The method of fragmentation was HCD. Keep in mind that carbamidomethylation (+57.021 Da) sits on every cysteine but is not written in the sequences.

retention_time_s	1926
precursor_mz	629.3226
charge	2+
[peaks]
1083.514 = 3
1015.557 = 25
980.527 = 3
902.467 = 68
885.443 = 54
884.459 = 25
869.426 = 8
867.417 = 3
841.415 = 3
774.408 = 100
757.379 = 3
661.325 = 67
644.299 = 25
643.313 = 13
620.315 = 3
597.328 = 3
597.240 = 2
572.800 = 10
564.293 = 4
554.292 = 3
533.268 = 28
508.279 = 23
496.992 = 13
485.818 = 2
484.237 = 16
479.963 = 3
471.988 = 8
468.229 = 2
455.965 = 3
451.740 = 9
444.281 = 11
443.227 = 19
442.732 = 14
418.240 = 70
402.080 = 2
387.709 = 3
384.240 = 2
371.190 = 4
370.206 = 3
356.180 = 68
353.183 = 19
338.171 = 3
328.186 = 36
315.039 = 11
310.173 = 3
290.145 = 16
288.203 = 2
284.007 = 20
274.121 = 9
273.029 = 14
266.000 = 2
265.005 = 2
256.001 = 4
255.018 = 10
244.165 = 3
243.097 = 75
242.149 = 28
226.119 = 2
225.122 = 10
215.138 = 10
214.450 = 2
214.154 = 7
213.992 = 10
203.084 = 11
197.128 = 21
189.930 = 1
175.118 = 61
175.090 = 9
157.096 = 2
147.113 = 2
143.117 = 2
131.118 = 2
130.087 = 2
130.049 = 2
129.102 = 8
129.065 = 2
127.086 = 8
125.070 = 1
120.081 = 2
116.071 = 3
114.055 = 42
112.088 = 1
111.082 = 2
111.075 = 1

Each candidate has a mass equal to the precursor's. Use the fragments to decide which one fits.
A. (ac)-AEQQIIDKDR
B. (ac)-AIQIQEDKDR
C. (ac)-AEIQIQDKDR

Answer: C, (ac)-AEIQIQDKDR. Per candidate, the matched b and y ions number 10 for A, 7 for B and 17 for C.

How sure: firm, 99%
Peak assignments: y6 = 774.408, b2 = 243.097, y3 = 418.240, y7 = 902.467, b3 = 356.180, y5 = 661.325, y1 = 175.118, y7-NH3 = 885.443, b1 = 114.055, a3 = 328.186, internal IQ = 242.149, y4 = 533.268, y5-NH3 = 644.299, y7-H2O = 884.459, y8 = 1015.557, y8 2+ = 508.279, internal EIQ-H2O = 353.183, y7-NH3 2+ = 443.227, b4 = 484.237, y2 = 290.145, y7-H2O 2+ = 442.732, y5-H2O = 643.313, y9 2+ = 572.800, y7 2+ = 451.740, internal IQ-CO = 214.154, internal EIQ = 371.190, internal QIQ = 370.206, b5 = 597.328, y6-NH3 = 757.379, b3-H2O = 338.171, y6 2+ = 387.709, precursor-H2O 2+ = 620.315